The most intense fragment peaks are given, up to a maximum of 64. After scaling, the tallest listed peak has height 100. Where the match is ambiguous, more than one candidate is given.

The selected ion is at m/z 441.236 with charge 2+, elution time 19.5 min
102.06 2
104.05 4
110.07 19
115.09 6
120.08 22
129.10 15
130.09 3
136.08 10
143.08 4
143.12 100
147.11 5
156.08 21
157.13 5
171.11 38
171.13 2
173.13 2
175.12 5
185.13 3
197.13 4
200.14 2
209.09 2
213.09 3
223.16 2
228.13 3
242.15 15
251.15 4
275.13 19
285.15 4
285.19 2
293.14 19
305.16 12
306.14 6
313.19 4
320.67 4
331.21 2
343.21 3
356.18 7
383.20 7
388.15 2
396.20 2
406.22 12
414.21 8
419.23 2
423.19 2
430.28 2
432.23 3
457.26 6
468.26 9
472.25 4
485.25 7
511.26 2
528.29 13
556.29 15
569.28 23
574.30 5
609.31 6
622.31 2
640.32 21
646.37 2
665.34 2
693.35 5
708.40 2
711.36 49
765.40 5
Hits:
1) GIAAYLHH (60%)
2) GIAAYIHH (35%)
Neutral mass: 880.457 Da
Fragment assignments under the best match:
156.08  y1
293.14  y2
406.22  y3
569.28  y4
285.15  y4 2+
640.32  y5
320.67  y5 2+
711.36  y6
356.18  y6 2+
171.11  b2
242.15  b3
313.19  b4
275.13  y2-H2O
143.12  a2
285.19  a4
432.23  parent-H2O 2+
115.09  int AA-CO
143.08  int AA
157.13  int IA-CO
185.13  int IA
223.16  int LH-CO
251.15  int LH
306.14  int AAY
414.21  int YLH
419.23  int IAAY
485.25  int AYLH
110.07  Imm-H
136.08  Imm-Y

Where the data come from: Species in the dataset: Nitratidesulfovibrio vulgaris str. Hildenborough and Methanococcus maripaludis S2. The study examines how membrane proteins change when the methanogenic archaeon Methanococcus maripaludis grows in syntrophic coculture with the bacterium Desulfovibrio vulgaris. Monocultures of each partner and cocultures were grown anaerobically in CCMA medium to stationary phase, in 5 biological replicates each, and analysed by label-free proteomics. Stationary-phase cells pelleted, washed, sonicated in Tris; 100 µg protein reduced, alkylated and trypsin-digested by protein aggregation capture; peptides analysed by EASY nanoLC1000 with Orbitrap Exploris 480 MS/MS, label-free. Conditions of this sample: treatment: monoculture; material: whole cells; medium: CCMA medium, anaerobic, 37 °C; time: stationary phase. Digestion enzyme: trypsin. The peptide ions were fragmented by HCD; the mass spectrometer was Orbitrap Exploris 480.